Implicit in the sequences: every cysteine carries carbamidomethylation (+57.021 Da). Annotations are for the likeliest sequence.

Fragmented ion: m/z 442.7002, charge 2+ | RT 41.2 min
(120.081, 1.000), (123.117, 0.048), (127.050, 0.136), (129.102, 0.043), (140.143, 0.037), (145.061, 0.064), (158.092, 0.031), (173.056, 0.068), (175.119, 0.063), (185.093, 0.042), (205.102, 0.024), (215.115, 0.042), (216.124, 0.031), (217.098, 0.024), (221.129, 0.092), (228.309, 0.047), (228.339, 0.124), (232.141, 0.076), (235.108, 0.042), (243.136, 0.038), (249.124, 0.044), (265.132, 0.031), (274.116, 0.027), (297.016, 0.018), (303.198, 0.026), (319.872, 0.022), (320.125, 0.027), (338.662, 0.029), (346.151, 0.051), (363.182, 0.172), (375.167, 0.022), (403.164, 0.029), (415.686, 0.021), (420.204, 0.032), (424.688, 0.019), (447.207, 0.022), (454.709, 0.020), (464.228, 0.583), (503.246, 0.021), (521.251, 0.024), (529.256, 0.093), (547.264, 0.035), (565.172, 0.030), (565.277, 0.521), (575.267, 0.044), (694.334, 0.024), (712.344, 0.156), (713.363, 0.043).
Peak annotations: 175.119 [y1 +R], 232.141 [y2 +G], 363.182 [y3 +M], 464.228 [y4 +T], 565.277 [y5 +T], 712.344 [y6 +F], 173.056 [b2 +GD], 320.125 [b3 +F], 158.092 [y1-NH3], 215.115 [y2-NH3], 346.151 [y3-NH3], 447.207 [y4-NH3], 547.264 [y5-H2O], 694.334 [y6-H2O], 403.164 [b4-H2O], 145.061 [a2], 221.129 [FT-CO internal], 249.124 [FT internal], 120.081 [Imm-F]
Suggested sequence: GDFTTMGR (confidence 0.99)
Modifications: none | Monoisotopic mass: 883.3858 Da | Mass error: +0.1 ppm | Backbone bonds with an ion: 6 of 7 | Protein match: Outer membrane protein beta-barrel domain-containing protein (NCTC10529_01693, A0AAX2J7N4) | Measured neutral mass: 883.386 Da | Residues the ladder does not order: G1-D2

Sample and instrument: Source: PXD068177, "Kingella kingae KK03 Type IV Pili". The biological source of the sample is Kingella kingae PYKK081. Conditions of this sample: strain: KK03; genotype: wild type; material: purified type IV pili; medium: chocolate agar. The peptides result from digestion with trypsin. Recorded on Orbitrap Exploris 480.